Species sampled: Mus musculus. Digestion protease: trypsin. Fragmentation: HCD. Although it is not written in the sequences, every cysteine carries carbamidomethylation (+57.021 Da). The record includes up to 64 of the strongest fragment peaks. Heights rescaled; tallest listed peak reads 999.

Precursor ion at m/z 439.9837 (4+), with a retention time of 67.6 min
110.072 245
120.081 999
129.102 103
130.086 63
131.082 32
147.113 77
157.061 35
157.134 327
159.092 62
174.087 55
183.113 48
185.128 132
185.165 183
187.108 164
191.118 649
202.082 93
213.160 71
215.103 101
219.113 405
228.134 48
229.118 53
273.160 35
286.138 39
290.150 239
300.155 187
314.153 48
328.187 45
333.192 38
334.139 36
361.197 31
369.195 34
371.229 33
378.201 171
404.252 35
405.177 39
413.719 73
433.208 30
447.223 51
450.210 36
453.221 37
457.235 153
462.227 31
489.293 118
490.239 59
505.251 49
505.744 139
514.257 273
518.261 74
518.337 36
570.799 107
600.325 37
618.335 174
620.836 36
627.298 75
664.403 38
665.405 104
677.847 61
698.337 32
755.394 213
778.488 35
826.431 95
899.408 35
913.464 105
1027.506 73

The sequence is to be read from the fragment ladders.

With m/z 439.9837 and charge 4+, the precursor has a neutral mass of 1755.906 Da.

Reading the y ions from the C-terminus, with water plus a proton (19.018) as the start:
y1 147.113: +128.095 = K
y2 333.192: +186.079 = W
y3 489.293: +156.101 = R
y4 618.335: +129.042 = E
y5 755.394: +137.059 = H
y6 826.431: +71.037 = A
y7 913.464: +87.033 = S
y8 1027.506: +114.042 = N
From the final y ion to the whole peptide (MH+): 729.41 = residues not identified by this step

b fragments, read from the N-terminus, starting with one proton (1.007):
b2 219.113: +218.106 = maybe A + F; order not shown
b3 290.150: +71.037 = A
b5 518.261: +228.111 = maybe D + L/I, or E + V, or M + P; order not shown

The complement of y 1027.506 lies 212.15 from b 518.261: maybe L/I + V; order not shown

Together the steps give {218.106}A{228.111}{212.15}NSAHERWK, with each open stretch written as its mass.

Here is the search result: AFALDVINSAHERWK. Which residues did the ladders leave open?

AF accounts for the 218.106 gap (calc. 218.106).
LD accounts for the 228.111 gap (calc. 228.111).
VI accounts for the 212.15 gap (calc. 212.152).
The peptide's calculated mass is 1755.906 Da.

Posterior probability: 99%
Identified fragments: 147.113 y1+ | 333.192 y2+ | 489.293 y3+ | 618.335 y4+ | 755.394 y5+ | 378.201 y5++ | 826.431 y6+ | 413.719 y6++ | 913.464 y7+ | 457.235 y7++ | 1027.506 y8+ | 514.257 y8++ | 570.799 y9++ | 677.847 y11++ | 219.113 b2+ | 290.150 b3+ | 518.261 b5+ | 129.102 y1-H2O+ | 130.086 y1-NH3+ | 600.325 y4-H2O+ | 369.195 y5-H2O++ | 505.251 y8-H2O++ | 505.744 y8-NH3++ | 191.118 a2+ | 157.134 AL-CO internal | 174.087 NS-CO internal | 185.128 AL internal | 185.165 VI-CO internal | 187.108 DV-CO internal | 202.082 NS internal | 213.160 VI internal | 215.103 DV internal | 228.134 IN internal | 229.118 LD internal | 300.155 ALD internal | 328.187 LDV internal | 447.223 FALD internal | 110.072 imm H | 120.081 imm F | 159.092 imm W